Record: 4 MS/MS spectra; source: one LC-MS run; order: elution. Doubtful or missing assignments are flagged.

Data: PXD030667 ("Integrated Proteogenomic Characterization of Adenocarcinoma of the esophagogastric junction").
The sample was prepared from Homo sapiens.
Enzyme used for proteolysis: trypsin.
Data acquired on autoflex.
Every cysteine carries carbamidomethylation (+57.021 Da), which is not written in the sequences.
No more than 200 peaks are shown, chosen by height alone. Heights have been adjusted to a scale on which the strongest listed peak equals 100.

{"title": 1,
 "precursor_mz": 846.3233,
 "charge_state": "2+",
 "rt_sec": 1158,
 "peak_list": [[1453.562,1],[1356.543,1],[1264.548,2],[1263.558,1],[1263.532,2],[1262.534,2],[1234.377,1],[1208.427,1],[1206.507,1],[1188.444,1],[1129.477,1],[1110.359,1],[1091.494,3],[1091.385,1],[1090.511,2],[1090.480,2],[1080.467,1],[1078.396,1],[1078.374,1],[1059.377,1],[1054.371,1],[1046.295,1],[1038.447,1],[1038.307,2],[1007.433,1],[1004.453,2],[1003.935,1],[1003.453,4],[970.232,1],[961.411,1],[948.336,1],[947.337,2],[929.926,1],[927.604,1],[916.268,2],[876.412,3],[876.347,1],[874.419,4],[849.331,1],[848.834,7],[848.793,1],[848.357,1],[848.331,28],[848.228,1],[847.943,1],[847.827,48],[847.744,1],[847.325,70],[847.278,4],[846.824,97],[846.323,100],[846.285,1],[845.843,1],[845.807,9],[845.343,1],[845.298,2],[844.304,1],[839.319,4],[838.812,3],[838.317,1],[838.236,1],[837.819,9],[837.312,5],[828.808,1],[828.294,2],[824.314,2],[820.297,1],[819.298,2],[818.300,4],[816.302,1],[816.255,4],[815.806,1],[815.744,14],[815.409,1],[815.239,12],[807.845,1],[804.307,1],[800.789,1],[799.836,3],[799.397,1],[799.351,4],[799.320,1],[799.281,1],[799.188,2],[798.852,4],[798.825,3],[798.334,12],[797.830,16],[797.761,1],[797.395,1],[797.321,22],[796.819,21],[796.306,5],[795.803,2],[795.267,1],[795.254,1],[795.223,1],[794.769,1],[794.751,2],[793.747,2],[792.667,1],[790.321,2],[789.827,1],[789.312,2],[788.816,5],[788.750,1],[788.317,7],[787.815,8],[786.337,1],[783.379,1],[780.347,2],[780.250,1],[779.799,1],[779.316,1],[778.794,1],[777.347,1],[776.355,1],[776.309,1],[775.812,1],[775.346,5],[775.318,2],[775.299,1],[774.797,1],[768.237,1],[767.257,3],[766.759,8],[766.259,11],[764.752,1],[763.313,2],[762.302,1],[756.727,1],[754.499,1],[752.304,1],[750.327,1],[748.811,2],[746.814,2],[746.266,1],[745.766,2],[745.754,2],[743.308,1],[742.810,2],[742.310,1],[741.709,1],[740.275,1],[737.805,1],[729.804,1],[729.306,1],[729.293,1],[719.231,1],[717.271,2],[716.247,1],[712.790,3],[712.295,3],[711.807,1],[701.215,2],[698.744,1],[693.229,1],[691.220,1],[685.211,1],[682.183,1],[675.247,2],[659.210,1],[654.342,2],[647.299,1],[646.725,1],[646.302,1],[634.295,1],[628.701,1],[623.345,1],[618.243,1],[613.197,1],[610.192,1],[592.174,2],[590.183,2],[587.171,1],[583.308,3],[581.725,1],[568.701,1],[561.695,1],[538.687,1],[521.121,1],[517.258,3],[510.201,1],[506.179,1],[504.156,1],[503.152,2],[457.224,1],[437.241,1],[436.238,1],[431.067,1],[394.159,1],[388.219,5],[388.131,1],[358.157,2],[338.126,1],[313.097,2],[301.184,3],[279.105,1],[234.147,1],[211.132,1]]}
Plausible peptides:
1. THS[Phospho]DASDDEAFTTSK, 0.55
2. T[Phospho]HSDASDDEAFTTSK, 0.30
Same sequence; the site is what is uncertain.
Protein: Rho GTPase-activating protein 5 (ARHGAP5, Q13017)
Peak labels, assuming the first:
m/z 234.15: y2
m/z 436.24: y4
m/z 506.18: b10-H3PO4^2
m/z 583.31: y5
m/z 592.17: b5
m/z 628.70: b11^2
m/z 654.34: y6
m/z 746.81: y14-H3PO4^2
m/z 783.38: y7
m/z 795.80: y14^2
m/z 837.31: p-H2O^2
m/z 837.82: p-NH3^2
m/z 838.32: p-NH3^2 isotope
m/z 846.32: p^2
m/z 846.82: p^2 isotope
m/z 847.33: p^2 2nd isotope
m/z 847.83: p^2 3rd isotope
m/z 1038.31: b9

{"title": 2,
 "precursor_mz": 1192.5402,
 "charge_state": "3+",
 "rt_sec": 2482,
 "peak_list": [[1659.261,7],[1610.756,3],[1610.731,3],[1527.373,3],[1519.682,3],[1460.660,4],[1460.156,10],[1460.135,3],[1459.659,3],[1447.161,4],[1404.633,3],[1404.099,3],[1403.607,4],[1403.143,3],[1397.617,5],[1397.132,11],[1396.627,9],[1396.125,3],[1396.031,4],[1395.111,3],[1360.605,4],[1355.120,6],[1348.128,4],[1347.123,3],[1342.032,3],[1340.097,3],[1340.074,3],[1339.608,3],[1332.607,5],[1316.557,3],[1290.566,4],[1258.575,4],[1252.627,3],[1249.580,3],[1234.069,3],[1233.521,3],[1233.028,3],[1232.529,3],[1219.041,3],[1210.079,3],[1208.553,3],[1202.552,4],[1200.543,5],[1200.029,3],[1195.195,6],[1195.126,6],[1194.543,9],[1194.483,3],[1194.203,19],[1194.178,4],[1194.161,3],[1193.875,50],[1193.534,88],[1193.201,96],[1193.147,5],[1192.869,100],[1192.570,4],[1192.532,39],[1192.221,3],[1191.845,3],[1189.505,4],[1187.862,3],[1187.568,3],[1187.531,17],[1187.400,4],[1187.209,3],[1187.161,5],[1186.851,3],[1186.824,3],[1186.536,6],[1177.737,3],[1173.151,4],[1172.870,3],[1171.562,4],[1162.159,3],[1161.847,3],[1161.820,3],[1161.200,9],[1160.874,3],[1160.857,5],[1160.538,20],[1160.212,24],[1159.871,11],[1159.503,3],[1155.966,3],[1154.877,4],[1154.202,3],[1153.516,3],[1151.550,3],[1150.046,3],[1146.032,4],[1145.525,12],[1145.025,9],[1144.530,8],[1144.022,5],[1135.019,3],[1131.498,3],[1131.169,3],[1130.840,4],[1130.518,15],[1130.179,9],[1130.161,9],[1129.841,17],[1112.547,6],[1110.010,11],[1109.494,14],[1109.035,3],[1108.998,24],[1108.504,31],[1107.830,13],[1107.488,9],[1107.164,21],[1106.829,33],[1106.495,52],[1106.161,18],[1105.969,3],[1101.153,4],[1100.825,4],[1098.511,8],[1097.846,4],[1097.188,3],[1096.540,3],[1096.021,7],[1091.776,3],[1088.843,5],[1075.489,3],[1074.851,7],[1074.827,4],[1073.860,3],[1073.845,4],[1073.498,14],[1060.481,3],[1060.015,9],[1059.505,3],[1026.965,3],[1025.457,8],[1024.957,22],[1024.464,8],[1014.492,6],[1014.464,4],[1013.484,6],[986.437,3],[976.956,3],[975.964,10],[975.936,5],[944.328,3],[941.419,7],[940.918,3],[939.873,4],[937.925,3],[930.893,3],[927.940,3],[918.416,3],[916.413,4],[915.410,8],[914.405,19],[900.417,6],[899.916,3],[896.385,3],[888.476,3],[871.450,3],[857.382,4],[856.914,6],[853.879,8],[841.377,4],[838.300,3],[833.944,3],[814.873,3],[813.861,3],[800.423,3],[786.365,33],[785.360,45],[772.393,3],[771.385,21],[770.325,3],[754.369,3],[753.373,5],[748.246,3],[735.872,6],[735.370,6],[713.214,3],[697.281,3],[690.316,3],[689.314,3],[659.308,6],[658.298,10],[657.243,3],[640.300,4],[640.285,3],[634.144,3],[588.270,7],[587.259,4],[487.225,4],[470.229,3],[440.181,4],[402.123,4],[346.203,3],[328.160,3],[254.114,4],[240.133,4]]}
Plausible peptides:
1. STAPETAIECTQAPAPAS[Phospho]EDEKVVVEPPEGEEK, 0.90
Precursor error: +2.2 ppm | Protein: Chromodomain-helicase-DNA-binding protein 4 (CHD4, Q14839)
Peak labels:
m/z 240.13: int(APA)
m/z 587.26: b6
m/z 640.30: b7-H2O
m/z 658.30: b7
m/z 753.37: b8-H2O
m/z 771.39: b8
m/z 772.39: b8 isotope
m/z 785.36: y7
m/z 786.37: y7 isotope
m/z 856.91: y15^2
m/z 896.39: y8-H2O
m/z 900.42: b9
m/z 914.41: y8
m/z 915.41: y8 isotope
m/z 916.41: y8 2nd isotope
m/z 975.94: y17^2
m/z 1013.48: y9
m/z 1014.49: y9 isotope
m/z 1024.46: y18^2
m/z 1059.51: y20-H3PO4^2
m/z 1060.48: b10
m/z 1106.16: y30^3
m/z 1106.50: y30^3 isotope
m/z 1106.83: y30^3 2nd isotope
m/z 1107.16: y30^3 3rd isotope
m/z 1108.50: y20^2
m/z 1109.00: y20^2 isotope
m/z 1109.49: y20^2 2nd isotope
m/z 1112.55: y10
m/z 1129.84: y31^3
m/z 1130.18: y31^3 isotope
m/z 1130.52: y31^3 2nd isotope
m/z 1135.02: y21-H2O^2
m/z 1144.02: y21^2
m/z 1144.53: y21^2 isotope
m/z 1145.03: y21^2 2nd isotope
m/z 1145.53: y21^2 3rd isotope
m/z 1159.87: p-H3PO4^3
m/z 1160.21: p-H3PO4^3 isotope
m/z 1160.54: p-H3PO4^3 2nd isotope
m/z 1160.87: p-H3PO4^3 3rd isotope
m/z 1186.54: p-H2O^3
m/z 1186.85: p-NH3^3
m/z 1192.53: p^3
m/z 1192.87: p^3 isotope
m/z 1193.20: p^3 2nd isotope
m/z 1193.53: p^3 3rd isotope
m/z 1232.53: b23^2
m/z 1233.03: b23^2 isotope
m/z 1233.52: b23^2 2nd isotope
m/z 1249.58: y23-H2O^2
m/z 1258.58: y23^2
m/z 1332.61: a13
m/z 1347.12: b26-H3PO4^2
m/z 1360.61: b13
m/z 1459.66: y26^2

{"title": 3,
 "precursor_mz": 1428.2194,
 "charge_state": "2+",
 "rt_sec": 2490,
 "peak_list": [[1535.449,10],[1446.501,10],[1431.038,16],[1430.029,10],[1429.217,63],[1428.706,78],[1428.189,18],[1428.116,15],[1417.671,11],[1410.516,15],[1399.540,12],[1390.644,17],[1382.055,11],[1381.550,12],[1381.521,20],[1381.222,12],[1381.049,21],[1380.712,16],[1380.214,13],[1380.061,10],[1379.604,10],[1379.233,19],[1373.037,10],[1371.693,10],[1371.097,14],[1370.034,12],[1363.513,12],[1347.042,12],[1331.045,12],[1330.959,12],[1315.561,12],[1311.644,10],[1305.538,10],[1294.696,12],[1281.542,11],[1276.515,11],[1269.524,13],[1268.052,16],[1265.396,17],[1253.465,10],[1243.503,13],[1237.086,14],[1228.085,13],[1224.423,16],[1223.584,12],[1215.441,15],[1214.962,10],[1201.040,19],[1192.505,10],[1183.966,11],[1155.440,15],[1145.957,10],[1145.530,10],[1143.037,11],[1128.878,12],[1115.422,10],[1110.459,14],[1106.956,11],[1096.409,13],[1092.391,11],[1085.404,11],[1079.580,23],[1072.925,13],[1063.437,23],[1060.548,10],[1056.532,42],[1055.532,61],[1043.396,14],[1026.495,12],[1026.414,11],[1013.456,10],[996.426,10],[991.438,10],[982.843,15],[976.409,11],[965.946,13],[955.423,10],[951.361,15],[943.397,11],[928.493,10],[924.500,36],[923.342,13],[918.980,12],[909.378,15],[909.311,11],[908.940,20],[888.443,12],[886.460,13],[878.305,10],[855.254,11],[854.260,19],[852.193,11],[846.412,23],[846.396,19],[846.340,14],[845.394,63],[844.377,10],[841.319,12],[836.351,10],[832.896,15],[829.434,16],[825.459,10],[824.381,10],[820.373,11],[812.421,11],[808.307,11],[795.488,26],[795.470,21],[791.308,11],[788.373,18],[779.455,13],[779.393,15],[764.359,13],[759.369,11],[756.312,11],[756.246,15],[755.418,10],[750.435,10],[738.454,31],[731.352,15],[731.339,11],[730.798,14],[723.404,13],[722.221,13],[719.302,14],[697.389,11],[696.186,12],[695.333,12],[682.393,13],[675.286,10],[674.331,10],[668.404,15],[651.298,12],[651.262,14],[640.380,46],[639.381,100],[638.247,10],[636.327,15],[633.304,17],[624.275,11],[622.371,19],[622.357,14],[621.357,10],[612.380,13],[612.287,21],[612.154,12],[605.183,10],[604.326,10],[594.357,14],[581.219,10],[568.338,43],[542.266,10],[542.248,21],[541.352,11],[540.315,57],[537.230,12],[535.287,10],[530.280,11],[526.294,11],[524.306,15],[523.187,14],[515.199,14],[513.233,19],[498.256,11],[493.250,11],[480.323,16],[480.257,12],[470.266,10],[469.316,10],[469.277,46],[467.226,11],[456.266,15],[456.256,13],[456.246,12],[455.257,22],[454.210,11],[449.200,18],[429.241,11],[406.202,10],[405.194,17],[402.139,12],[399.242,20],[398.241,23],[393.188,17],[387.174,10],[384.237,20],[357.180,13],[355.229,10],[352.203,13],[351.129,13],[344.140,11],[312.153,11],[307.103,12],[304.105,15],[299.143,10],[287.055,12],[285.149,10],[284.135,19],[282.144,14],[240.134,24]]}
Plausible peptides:
1. VAVNALAVGEPGTASKPAS[Phospho]PIGGPTQEEK, 0.75
2. VAVNALAVGEPGTAS[Phospho]KPASPIGGPTQEEK, 0.10
Same sequence; the site is what is uncertain.
Protein: E1A-binding protein p400 (EP400, Q96L91)
Peak labels, assuming the first:
m/z 355.23: int(ALAV)
m/z 405.19: y3
m/z 406.20: y3 isotope
m/z 455.26: b5
m/z 456.26: b5 isotope
m/z 568.34: b6
m/z 621.36: b7-H2O
m/z 622.36: b7-NH3
m/z 639.38: b7
m/z 640.38: b7 isotope
m/z 731.35: y6
m/z 738.45: b8
m/z 788.37: y7
m/z 795.47: b9
m/z 845.39: y8
m/z 846.40: y8 isotope
m/z 908.94: y18-H2O^2
m/z 924.50: b10
m/z 1055.53: y10
m/z 1056.53: y10 isotope
m/z 1228.09: y25-NH3^2
m/z 1276.52: y12-NH3
m/z 1379.23: p-H3PO4^2
m/z 1390.64: y13

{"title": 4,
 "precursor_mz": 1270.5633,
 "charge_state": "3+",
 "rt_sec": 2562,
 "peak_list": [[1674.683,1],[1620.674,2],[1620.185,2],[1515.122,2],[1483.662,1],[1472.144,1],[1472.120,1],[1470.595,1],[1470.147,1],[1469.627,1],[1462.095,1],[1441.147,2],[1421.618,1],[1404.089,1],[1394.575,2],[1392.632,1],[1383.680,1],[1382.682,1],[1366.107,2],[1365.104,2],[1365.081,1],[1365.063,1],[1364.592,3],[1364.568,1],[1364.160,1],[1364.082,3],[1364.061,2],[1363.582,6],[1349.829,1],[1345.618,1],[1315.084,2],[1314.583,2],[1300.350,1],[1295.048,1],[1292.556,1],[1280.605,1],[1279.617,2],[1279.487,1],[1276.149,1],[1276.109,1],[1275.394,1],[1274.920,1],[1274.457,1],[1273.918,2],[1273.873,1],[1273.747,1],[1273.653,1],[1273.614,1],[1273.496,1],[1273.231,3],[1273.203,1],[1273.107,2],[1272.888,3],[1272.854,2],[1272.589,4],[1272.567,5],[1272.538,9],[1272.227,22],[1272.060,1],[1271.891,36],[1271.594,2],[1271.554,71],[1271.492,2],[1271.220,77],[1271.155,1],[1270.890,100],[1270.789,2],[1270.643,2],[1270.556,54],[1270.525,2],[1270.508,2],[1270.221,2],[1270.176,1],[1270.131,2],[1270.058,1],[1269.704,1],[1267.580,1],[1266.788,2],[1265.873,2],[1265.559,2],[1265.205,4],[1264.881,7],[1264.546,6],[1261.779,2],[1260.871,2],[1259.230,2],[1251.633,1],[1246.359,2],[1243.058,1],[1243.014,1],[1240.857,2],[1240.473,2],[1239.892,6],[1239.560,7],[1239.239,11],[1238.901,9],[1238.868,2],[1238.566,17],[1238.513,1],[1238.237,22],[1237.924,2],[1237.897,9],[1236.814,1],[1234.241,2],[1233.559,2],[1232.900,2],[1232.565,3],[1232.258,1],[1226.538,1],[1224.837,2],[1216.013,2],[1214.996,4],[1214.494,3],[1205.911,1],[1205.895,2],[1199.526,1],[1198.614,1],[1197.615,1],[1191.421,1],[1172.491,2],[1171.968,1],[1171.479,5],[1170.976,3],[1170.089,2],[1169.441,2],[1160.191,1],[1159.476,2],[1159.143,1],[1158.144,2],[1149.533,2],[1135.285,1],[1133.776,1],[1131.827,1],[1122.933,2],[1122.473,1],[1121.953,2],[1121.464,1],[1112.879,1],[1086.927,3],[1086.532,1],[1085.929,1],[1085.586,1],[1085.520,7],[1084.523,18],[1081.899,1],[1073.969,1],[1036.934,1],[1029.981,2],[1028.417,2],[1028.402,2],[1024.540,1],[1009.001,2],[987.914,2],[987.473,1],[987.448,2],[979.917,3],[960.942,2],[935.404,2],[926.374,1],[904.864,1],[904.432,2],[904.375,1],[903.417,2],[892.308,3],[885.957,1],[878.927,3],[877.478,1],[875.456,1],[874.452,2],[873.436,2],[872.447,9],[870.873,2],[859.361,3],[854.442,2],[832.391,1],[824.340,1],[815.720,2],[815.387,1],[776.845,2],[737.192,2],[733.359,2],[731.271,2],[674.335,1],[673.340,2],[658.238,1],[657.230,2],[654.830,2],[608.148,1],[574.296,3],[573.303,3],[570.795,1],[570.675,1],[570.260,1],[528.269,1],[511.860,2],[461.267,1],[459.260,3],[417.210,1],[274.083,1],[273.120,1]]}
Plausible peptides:
1. KYTLENKEEGSLS[Phospho]DT[Phospho]EADAVSGQLPDPTTNPSAGK, 0.50
2. KYTLENKEEGS[Phospho]LS[Phospho]DTEADAVSGQLPDPTTNPSAGK, 0.15
3. KYTLENKEEGS[Phospho]LSDT[Phospho]EADAVSGQLPDPTTNPSAGK, 0.05
Same sequence; the site is what is uncertain.
Peak labels, assuming the first:
m/z 273.12: int(SGQ)
m/z 459.26: y5
m/z 573.30: y6
m/z 654.83: y13-NH3^2
m/z 674.34: y7
m/z 854.44: y9-H2O
m/z 872.45: y9
m/z 877.48: b7
m/z 904.43: y19-H2O^2
m/z 987.47: y10
m/z 1028.42: b17^2
m/z 1036.93: b18-H3PO4^2
m/z 1084.52: y11
m/z 1085.52: y11 isotope
m/z 1086.53: y11 2nd isotope
m/z 1121.46: b19^2
m/z 1170.98: b20^2
m/z 1171.48: b20^2 isotope
m/z 1197.62: y12
m/z 1198.61: y12 isotope
m/z 1214.49: b21^2
m/z 1215.00: b21^2 isotope
m/z 1237.90: p-H3PO4^3
m/z 1238.24: p-H3PO4^3 isotope
m/z 1238.57: p-H3PO4^3 2nd isotope
m/z 1238.90: p-H3PO4^3 3rd isotope
m/z 1243.01: b22^2
m/z 1264.55: p-H2O^3
m/z 1264.88: p-H2O^3 isotope
m/z 1265.21: p-H2O^3 2nd isotope
m/z 1270.56: p^3
m/z 1270.89: p^3 isotope
m/z 1271.22: p^3 2nd isotope
m/z 1271.55: p^3 3rd isotope
m/z 1279.62: b11
m/z 1314.58: b24-H3PO4^2
m/z 1315.08: b24-H3PO4^2 isotope
m/z 1363.58: b24^2
m/z 1364.08: b24^2 isotope
m/z 1364.59: b24^2 2nd isotope
m/z 1365.10: b24^2 3rd isotope
m/z 1382.68: y14
m/z 1383.68: y14 isotope
m/z 1469.63: b26^2